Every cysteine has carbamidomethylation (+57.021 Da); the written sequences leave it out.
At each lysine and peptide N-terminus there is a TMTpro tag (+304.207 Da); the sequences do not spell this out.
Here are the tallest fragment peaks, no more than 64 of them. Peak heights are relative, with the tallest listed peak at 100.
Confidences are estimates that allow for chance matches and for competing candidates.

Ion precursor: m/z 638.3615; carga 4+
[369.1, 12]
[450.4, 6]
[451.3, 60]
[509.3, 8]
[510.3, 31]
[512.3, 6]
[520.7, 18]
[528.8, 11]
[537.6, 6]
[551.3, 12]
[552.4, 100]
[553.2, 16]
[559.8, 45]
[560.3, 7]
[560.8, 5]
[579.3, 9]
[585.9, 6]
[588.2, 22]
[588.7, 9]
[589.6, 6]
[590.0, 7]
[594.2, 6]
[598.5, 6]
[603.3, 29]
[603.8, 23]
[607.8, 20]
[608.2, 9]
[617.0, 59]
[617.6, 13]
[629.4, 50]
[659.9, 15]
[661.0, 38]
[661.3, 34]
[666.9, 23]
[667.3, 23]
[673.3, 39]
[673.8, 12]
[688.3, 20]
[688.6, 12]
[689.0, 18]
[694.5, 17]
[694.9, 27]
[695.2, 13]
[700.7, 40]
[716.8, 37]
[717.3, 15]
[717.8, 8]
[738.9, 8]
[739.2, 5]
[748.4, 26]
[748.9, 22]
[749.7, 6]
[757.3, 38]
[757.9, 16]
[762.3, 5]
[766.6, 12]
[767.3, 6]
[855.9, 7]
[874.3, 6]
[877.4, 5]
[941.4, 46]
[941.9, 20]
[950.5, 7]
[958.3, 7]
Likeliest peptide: QAPVTDTGTGISVPVGDVTK (high)
Explained intensity: 40% | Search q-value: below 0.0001 | Protein: ATP synthase subunit beta (atpD, A0A291QFM2) | Location: 81-100 | Taxon: Streptomyces formicae
Identified fragments:
- 552.4: y2+
- 451.3: y1+
- 617.0: b10++
- 559.8: y8++
- 673.3: b11++
- 716.8: b12++
- 510.3: y7++
- 748.4: y4-H2O+
- 688.3: y11++
- 607.8: b10-H2O++
- 553.2: y2+ 13C
- 659.9: y10++
- 766.6: y4+ or b13++
- 738.9: y12++
- 950.5: b17++

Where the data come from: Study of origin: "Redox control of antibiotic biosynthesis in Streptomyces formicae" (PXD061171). Derived from Streptomyces formicae. Sample conditions: material: whole-cell biomass; medium: SFM agar; time: 5 days growth. The proteins were cleaved with trypsin. The instrument was Orbitrap Eclipse, and the fragmentation method was CID. Fragment masses are of low resolution, good to about 0.5 m/z.